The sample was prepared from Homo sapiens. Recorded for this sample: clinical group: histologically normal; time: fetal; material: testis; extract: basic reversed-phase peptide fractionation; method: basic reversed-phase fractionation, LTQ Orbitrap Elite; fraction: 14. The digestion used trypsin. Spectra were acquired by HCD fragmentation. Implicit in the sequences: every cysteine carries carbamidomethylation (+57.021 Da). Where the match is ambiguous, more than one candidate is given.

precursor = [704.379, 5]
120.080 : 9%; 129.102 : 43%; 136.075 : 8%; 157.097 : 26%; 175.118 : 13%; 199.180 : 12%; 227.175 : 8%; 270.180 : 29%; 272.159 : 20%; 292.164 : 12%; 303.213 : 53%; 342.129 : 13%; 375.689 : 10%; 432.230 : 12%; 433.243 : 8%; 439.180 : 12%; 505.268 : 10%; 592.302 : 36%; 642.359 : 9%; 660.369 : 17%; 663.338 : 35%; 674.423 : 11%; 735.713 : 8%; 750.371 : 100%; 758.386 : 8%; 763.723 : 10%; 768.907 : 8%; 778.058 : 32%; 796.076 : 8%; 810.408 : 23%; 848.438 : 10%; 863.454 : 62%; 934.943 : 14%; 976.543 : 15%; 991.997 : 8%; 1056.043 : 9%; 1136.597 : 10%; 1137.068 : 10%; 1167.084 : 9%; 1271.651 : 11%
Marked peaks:
175.12 → y1 +R
303.21 → y2 +K
505.27 → y4 +SD
592.30 → y5 +S
663.34 → y6 +A
750.37 → y7 +S
375.69 → y7++
863.45 → y8 +I
432.23 → y8++
976.54 → y9 +I
1056.04 → y19++
157.10 → b1 +(carb)-I
270.18 → b2 +L
433.24 → b3 +Y
674.42 → b5 +KL
768.91 → b14++
778.06 → b21+++
810.41 → b22+++ +P
1271.65 → b23++ +I
129.10 → a1
199.18 → internal-II-CO
227.18 → internal-II
272.16 → internal-ISA
292.16 → internal-YK
342.13 → internal-PDE
439.18 → internal-PDEP
120.08 → immonium F
136.08 → immonium Y
Possible identities:
  (carb)-ILYKLPGHAGSINEVAFHPDEPIIISASSDKR: near certain, 99%
Intensity explained: 84% | Source protein: U5 small nuclear ribonucleoprotein 40 kDa protein (SNRNP40, Q96DI7) | Neutral mass: 3516.859 Da | Order taken from the database: K4-L5, P6-N13, V15-E21, S29-D30